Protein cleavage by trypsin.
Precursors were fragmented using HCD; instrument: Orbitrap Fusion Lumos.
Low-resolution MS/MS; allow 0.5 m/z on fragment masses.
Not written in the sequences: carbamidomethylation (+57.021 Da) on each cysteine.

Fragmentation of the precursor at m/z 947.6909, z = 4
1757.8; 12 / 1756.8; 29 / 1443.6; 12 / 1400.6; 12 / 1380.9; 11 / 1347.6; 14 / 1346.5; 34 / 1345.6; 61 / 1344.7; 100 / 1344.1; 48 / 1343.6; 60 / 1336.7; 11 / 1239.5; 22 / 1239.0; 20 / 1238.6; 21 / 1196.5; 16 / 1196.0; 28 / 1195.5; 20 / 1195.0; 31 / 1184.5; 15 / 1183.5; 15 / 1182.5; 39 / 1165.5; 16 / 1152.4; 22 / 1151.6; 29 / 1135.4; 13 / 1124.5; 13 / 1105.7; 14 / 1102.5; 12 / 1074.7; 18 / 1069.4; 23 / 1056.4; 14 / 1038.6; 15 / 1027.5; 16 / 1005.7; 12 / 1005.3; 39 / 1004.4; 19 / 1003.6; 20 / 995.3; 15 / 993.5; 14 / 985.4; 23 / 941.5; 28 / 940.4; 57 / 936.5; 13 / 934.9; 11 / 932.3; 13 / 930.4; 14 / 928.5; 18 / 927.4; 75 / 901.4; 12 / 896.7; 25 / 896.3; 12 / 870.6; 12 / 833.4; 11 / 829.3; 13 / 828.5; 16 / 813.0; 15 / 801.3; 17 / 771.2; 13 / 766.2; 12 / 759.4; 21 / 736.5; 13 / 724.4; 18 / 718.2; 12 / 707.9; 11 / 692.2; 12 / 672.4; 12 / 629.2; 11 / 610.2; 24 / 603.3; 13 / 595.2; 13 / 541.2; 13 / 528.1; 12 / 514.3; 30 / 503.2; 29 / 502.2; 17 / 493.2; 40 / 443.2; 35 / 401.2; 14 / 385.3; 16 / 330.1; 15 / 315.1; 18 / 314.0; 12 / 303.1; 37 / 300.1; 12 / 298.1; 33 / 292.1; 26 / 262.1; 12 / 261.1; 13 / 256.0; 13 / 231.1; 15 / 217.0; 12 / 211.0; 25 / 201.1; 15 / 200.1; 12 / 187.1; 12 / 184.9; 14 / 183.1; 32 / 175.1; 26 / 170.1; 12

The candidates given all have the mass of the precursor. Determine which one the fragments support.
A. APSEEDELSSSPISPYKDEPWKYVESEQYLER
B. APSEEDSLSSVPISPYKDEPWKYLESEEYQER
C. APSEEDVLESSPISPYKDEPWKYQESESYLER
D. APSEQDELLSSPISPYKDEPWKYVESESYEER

Which one? B, APSEEDSLSSVPISPYKDEPWKYLESEEYQER. Matched b and y ions stand at 13 for A, 23 for B, 10 for C and 11 for D.

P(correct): 0.98
Matched peaks: 175.1: y1 | 298.1: y4++ | 385.3: b4 | 514.3: b5 | 595.2: y4 | 629.2: b6 | 724.4: y5 | 940.4: y7 | 941.5: y7 isotope | 985.4: b10-H2O | 1069.4: y8 | 1102.5: b11 | 1165.5: y9-NH3 | 1182.5: y9 | 1183.5: y9 isotope | 1195.0: y18++ | 1238.6: y19++ | 1343.6: y21++ | 1345.6: y10 | 1346.5: y10 isotope | 1756.8: y13 | 1757.8: y13 isotope